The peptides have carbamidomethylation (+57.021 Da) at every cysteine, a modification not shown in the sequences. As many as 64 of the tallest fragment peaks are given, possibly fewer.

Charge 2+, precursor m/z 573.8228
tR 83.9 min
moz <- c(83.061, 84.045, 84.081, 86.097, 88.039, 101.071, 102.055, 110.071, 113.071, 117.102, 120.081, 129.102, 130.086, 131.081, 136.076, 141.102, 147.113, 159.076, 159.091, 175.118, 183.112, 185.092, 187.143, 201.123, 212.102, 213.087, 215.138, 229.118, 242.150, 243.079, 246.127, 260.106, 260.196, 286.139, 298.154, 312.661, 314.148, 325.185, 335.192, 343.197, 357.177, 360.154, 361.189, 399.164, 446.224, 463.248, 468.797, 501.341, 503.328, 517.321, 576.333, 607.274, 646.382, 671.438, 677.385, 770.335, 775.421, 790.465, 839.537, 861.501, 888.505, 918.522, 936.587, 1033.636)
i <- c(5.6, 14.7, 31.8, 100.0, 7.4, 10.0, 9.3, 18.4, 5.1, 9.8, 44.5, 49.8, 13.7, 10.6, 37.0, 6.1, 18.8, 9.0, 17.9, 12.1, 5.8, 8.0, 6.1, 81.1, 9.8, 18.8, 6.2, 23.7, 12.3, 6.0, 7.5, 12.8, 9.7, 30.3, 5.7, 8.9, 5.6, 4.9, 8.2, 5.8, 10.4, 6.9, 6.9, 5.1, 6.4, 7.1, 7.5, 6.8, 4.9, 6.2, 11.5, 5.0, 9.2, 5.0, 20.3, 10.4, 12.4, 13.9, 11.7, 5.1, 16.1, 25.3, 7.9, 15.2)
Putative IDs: {"DLGALTLQTSK": 0.99}
Formula: C49H87N13O18; Explained intensity: 56%; Bonds covered: 8 of 10; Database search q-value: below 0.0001; Source protein: Profilin (MEDL_16690, A0A8S3R2W4); Protein positions: 239-249; Organism: Mytilus edulis
Peak labels:
- 147.11: y_1
- 335.19: y_3
- 463.25: y_4
- 576.33: y_5
- 677.39: y_6
- 790.47: y_7
- 861.50: y_8
- 918.52: y_9
- 229.12: b_2
- 286.14: b_3
- 357.18: b_4
- 129.10: y_1-H2O
- 130.09: y_1-NH3
- 446.22: y_4-NH3
- 88.04: a_1
- 201.12: a_2
- 187.14: LT-CO internal
- 215.14: LT internal
- 242.15: LQ internal
- 325.19: TLQ-H2O internal
- 343.20: TLQ internal
- 84.05: imm(Q-NH3)
- 84.08: imm(K-NH3)
- 86.10: imm(L/I)
- 101.07: imm(Q)

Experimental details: Taxon: Mytilus edulis. Cleaved with trypsin. The measurements were made on Q Exactive.